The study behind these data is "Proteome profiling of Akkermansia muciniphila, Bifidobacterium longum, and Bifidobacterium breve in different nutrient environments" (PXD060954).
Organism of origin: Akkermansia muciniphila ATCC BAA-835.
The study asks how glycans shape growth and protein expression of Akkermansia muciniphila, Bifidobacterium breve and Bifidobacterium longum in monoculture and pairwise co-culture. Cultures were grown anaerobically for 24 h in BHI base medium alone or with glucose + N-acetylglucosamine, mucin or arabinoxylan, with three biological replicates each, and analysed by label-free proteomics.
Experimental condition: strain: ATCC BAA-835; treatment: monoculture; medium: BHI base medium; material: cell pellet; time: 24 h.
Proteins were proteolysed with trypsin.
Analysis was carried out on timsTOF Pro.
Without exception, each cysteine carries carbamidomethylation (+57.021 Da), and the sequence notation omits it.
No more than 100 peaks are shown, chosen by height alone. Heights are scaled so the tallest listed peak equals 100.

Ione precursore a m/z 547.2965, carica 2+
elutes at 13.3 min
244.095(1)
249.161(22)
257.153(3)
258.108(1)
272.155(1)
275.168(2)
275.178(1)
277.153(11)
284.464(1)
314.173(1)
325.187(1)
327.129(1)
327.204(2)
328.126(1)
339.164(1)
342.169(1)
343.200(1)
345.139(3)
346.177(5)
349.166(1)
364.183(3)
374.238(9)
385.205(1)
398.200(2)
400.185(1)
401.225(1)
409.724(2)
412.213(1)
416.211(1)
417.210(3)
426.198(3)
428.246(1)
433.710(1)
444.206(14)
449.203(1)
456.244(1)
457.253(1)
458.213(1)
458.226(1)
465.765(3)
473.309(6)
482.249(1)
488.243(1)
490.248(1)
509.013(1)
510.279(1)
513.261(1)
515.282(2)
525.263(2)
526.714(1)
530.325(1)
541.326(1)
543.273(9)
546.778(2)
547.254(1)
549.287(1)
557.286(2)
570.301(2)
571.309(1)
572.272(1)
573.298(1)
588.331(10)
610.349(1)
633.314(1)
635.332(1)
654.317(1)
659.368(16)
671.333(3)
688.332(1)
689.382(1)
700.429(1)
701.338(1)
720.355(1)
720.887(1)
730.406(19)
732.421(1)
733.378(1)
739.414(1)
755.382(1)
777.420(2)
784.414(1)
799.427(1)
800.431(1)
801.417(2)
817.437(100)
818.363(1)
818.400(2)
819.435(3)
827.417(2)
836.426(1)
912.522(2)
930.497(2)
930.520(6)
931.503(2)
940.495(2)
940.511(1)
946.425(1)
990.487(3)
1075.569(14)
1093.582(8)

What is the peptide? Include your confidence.
YLSAADVVQK
Confidence in the match: confident, 99%

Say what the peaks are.
249.161 a2 | 258.108 AAD internal | 275.168 y2 | 277.153 b2 | 345.139 SAAD internal | 346.177 b3-H2O | 364.183 b3 | 374.238 y3 | 385.205 ADVV internal | 417.210 b4-H2O | 457.253 y9-NH3^2+ | 465.765 y9^2+ | 473.309 y4 | 488.243 b5-H2O | 588.331 y5 | 659.368 y6 | 720.355 b7 | 730.406 y7 | 799.427 y8-H2O | 800.431 y8-H2O isotope | 801.417 b8-H2O | 817.437 y8 | 912.522 y9-H2O | 930.520 y9 | 1093.582 prec